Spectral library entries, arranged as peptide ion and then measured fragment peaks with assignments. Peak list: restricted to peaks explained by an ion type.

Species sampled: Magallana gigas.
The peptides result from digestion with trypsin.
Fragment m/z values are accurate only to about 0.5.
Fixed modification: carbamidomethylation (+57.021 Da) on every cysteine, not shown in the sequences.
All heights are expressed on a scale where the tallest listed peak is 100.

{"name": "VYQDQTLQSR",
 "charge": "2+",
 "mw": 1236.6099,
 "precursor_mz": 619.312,
 "msms": {"975.50": [16, "y8+"], "847.40": [19, "y7+"], "610.50": [100, "precursor-H2O++"], "604.35": [16, "y5+"], "569.95": [11, "y9++"], "503.32": [17, "y4+"], "488.25": [18, "b4-H2O+"], "390.31": [14, "y3+"], "262.22": [7, "y2+"]}}
Assignment confidence: almost certain, 99%

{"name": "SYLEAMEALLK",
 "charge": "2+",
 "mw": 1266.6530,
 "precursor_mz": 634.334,
 "msms": {"1122.53": [12, "b10+ isotope"], "1121.50": [21, "b10+"], "1018.55": [28, "y9+ isotope"], "1017.53": [100, "y9+"], "1009.39": [9, "b9+ isotope"], "1008.42": [22, "b9+"], "905.44": [23, "y8+ isotope"], "904.45": [86, "y8+"], "895.32": [15, "b8+"], "824.26": [16, "b7+"], "806.37": [8, "b7-H2O+"], "776.46": [18, "y7+ isotope"], "775.46": [77, "y7+"], "705.47": [13, "y6+ isotope"], "704.44": [46, "y6+"], "695.23": [16, "b6+"], "625.42": [18, "precursor-H2O++"], "573.35": [28, "y5+"], "564.28": [24, "b5+"], "546.26": [12, "b5-H2O+"], "509.36": [47, "y9++"], "493.27": [23, "b4+"], "444.38": [21, "y4+"], "373.37": [14, "y3+"], "364.28": [23, "b3+"], "260.22": [11, "y2+"], "251.08": [28, "b2+"], "243.15": [7, "y2-NH3+"], "223.13": [35, "a2+"]}}
Assignment confidence: almost certain, 99%

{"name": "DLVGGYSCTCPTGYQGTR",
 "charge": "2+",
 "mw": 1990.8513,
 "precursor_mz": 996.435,
 "msms": {"1665.63": [7, "y15+ isotope"], "1664.71": [7, "y15+"], "1660.71": [7, "b15+ isotope"], "1659.66": [8, "b15+"], "1531.62": [11, "b14+"], "1388.56": [21, "y12+ isotope"], "1387.54": [48, "y12+"], "1311.47": [7, "b12+"], "1301.55": [12, "y11+ isotope"], "1300.52": [21, "y11+"], "1141.48": [10, "y10+ isotope"], "1140.46": [20, "y10+"], "1114.37": [8, "b10+ isotope"], "1113.39": [31, "b10+"], "1096.38": [8, "b10-H2O+ isotope"], "1095.33": [20, "b10-H2O+"], "1040.42": [11, "y9+ isotope"], "1039.44": [36, "y9+"], "987.71": [10, "precursor-H2O++"], "953.43": [16, "b9+"], "935.42": [7, "b9-H2O+"], "882.58": [46, "y16++"], "880.42": [26, "y8+ isotope"], "879.45": [100, "y8+"], "832.98": [65, "y15++"], "824.04": [14, "y15-H2O++"], "776.27": [19, "y13++"], "681.36": [26, "y6+"], "624.36": [7, "y5+"], "605.31": [8, "b6+"], "461.31": [12, "y4+"], "333.30": [8, "y3+"]}}
Assignment confidence: almost certain, 99%

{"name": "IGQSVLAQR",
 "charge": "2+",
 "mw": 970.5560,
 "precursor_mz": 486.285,
 "msms": {"858.48": [14, "y8+"], "797.45": [6, "b8+"], "674.44": [17, "y6+ isotope"], "673.45": [53, "y6+"], "669.47": [7, "b7+"], "598.34": [15, "b6+"], "587.44": [8, "y5+ isotope"], "586.40": [22, "y5+"], "580.41": [7, "b6-H2O+"], "477.11": [100, "precursor-H2O++"], "467.32": [29, "b5-H2O+"], "457.35": [8, "a5+"], "429.81": [11, "y8++"], "401.42": [33, "y7++"], "386.38": [8, "b4+"], "374.31": [46, "y3+"], "303.29": [17, "y2+"], "299.28": [23, "b3+"], "282.27": [11, "b3-NH3+"], "244.22": [71, "y4++"], "175.12": [14, "y1+"]}}
Assignment confidence: almost certain, 99%